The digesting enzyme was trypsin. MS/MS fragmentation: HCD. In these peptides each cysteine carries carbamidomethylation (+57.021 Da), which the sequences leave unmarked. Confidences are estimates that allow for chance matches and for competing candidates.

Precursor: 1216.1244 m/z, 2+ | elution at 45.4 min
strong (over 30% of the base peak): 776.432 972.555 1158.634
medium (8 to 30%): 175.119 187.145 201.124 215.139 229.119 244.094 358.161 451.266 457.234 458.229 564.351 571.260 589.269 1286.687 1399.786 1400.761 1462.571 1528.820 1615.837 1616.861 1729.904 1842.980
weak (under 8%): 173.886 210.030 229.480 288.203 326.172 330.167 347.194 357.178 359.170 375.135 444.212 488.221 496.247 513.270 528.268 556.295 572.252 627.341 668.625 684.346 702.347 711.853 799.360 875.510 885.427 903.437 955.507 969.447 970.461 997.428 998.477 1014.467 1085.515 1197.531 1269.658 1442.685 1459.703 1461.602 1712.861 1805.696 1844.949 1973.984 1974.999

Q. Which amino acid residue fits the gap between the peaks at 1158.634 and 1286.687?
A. The distance between the peaks is 128.053, which fits the residue mass of glutamine (Q), 128.059.

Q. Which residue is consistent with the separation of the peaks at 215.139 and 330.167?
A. The interval measures 115.028 and matches aspartate (D), residue mass 115.027.

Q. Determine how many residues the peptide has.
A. A total of 20 residues.

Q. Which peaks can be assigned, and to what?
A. 972.555: y8 | 776.432: y6 | 1158.634: y9 | 564.351: y4 | 1729.904: y14 | 1286.687: y10 | 1399.786: y11 | 1615.837: y13 | 1842.980: y15 | 451.266: y3 | 187.145: a2 | 244.094: internal DQ | 458.229: b4 | 571.260: b5-H2O | 175.119: y1 | 589.269: b5 | 215.139: b2 | 201.124: internal ID-CO | 1528.820: y12 | 229.119: internal ID | 375.135: internal DQM | 684.346: b6-H2O | 1712.861: y14-NH3 | 1974.999: y16 13C | 903.437: b8 | 488.221: internal IDQM | 1269.658: y10-NH3 | 288.203: y2 | 330.167: b3 | 799.360: b7-NH3 | 1973.984: y16 | 1442.685: b12-NH3 | 1014.467: b9-H2O | 1459.703: b12 | 875.510: y7 | 885.427: b8-H2O | 326.172: internal PDI | 357.178: internal IDQ | 702.347: b6 | 955.507: y8-NH3 | 444.212: internal LNSE

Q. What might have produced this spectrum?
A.
1. TIDQMLNSELQWPVPDIYLR, secure, 99%

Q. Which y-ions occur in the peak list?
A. y1, y2, y3, y4, y6, y7, y8, y9, y10, y11, y12, y13, y14, y15 and y16.